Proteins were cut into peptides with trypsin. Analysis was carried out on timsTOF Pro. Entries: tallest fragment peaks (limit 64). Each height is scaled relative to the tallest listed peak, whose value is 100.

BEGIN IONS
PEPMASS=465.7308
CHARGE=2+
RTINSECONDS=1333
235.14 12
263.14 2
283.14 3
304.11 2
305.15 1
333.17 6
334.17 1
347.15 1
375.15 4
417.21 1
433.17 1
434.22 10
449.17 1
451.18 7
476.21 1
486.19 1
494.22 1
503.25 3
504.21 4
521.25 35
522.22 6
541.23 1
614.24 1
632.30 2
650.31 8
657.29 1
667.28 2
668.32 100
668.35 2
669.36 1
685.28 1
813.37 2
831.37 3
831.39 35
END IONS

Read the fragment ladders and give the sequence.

The neutral mass calculated from the precursor m/z 465.7308 and charge 2+ is 929.447 Da.

y series read C-terminus first; origin at water plus a proton (19.018):
y(n) 333.17: +314.15 = possibly Q + W
y(n) 434.22: +101.05 = T
y(n) 521.25: +87.03 = S
y(n) 668.32: +147.07 = F
y(n) 831.39: +163.07 = Y
Between the last y ion and the whole peptide (MH+): 99.06 = V

Reading, N- to C-terminus: VYFST[314.15] (unresolved stretches are given as masses).

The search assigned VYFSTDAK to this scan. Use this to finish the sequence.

- DAK: calculated 314.159, observed 314.15
Calculated mass 929.449 Da; observed 929.447 Da.

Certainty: very high, 99%
What each peak is:
333.17  y3
434.22  y4
521.25  y5
668.32  y6
831.39  y7
263.14  b2
503.25  y5-18
650.31  y6-18
813.37  y7-18
235.14  a2
304.11  int(STD)
375.15  int(STDA)
451.18  int(FSTD)